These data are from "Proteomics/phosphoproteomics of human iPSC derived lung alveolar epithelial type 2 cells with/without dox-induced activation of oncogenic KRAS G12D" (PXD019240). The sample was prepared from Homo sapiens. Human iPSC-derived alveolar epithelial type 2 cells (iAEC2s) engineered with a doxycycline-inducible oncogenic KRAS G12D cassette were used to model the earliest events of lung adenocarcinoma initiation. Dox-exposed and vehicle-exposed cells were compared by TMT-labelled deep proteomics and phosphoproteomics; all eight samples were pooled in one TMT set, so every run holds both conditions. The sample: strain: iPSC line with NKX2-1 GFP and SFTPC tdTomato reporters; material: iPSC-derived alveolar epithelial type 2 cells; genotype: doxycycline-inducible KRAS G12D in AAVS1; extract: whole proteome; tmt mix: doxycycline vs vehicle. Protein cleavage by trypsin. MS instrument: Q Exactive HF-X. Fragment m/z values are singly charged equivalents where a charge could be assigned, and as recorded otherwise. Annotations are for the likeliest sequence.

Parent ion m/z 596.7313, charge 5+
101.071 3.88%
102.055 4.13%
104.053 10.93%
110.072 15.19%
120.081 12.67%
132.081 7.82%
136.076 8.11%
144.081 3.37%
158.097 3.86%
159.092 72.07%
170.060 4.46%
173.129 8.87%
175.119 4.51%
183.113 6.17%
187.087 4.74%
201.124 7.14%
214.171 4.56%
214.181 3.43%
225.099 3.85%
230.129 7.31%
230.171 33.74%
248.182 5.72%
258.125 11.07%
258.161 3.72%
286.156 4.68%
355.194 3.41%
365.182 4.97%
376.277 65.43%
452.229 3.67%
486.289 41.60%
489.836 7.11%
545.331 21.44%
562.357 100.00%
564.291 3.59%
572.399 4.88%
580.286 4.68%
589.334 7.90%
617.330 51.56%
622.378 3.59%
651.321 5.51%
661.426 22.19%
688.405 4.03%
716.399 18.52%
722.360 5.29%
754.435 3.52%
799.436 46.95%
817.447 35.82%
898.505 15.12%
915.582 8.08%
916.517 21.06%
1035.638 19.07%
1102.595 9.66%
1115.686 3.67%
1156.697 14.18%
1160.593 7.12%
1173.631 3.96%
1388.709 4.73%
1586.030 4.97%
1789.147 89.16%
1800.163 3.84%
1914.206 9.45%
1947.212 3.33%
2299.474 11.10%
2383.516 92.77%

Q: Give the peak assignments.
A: y2 = 562.357, imm. W = 159.092, y1 = 376.277, b4 = 617.330, b6-H2O = 799.436, b3 = 486.289, b6 = 817.447, whole tag = 230.171, y3 = 661.426, y2-NH3 = 545.331, b7 = 916.517, b5 = 716.399, imm. H = 110.072, b7-H2O = 898.505, y8 = 1156.697, internal WA = 258.125, imm. M = 104.053, b8 = 1102.595, internal VT-CO = 173.129, a4 = 589.334, internal WA-CO = 230.129, internal VT = 201.124, internal VT-H2O = 183.113, internal VW = 286.156, a5 = 688.405, b9 = 1173.631, imm. Q = 101.071, internal HS = 225.099, internal VW-CO = 258.161

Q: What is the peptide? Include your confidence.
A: [+229.1629]-AGQMVTVWAAGAGVAHSPPSTLVWK[+229.1629], secure

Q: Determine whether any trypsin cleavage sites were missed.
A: None present.